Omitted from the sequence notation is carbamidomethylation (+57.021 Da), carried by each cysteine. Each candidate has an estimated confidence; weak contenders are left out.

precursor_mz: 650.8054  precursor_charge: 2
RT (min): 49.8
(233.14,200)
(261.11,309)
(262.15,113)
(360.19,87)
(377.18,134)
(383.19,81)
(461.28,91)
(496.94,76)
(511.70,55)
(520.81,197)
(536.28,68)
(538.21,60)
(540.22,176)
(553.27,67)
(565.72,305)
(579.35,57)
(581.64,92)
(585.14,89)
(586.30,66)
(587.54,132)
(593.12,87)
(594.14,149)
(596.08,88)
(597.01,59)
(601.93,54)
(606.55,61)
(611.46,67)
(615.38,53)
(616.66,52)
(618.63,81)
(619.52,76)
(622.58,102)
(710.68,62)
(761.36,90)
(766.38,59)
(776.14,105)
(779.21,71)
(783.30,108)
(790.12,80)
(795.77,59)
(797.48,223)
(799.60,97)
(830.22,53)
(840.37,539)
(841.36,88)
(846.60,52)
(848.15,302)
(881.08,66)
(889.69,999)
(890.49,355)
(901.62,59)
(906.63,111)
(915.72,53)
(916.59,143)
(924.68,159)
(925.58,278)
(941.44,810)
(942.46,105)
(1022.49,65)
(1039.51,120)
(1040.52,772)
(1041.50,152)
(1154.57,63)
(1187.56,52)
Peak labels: 262.15 (y2), 377.18 (y3), 540.22 (y4), 783.30 (y6), 840.37 (y7), 941.44 (y8), 1040.52 (y9), 520.81 (y9++), 1187.56 (y10), 261.11 (b2), 461.28 (b4), 761.36 (b7), 1039.51 (b9), 1154.57 (b10), 766.38 (y6-NH3), 383.19 (y6-H2O++), 233.14 (a2), 360.19 (b3 or y3-NH3), 841.36 (y7 iso1), 942.46 (y8 iso1), 1041.50 (y9 iso1)
Top hit: IFVTGQDYN(deam)DK
Match confidence: very high
Modified residues: deamidation on N9
Molecular formula: C58H85N13O21
Theoretical neutral mass: 1299.5983 Da
Error: -1.6 ppm
Explained intensity: 45%
Bond coverage: 9 of 10
Taxon: Mesomycoplasma hyopneumoniae
Measured neutral mass: 1299.596 Da
Residues whose order the peaks leave open: Q6-D7

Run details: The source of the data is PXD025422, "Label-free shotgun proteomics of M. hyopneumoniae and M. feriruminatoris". The study covers Mesomycoplasma hyopneumoniae 232 and Mycoplasma feriruminatoris. Conditions of this sample: strain: 232; material: cells; medium: Hayflick medium without glucose with 0.5% sodium pyruvate; time: 48 h growth. Cleaved with trypsin. For these measurements the instrument was LTQ Orbitrap Velos and fragmentation was done by CID. The fragment scans are low resolution (about ±0.5 m/z).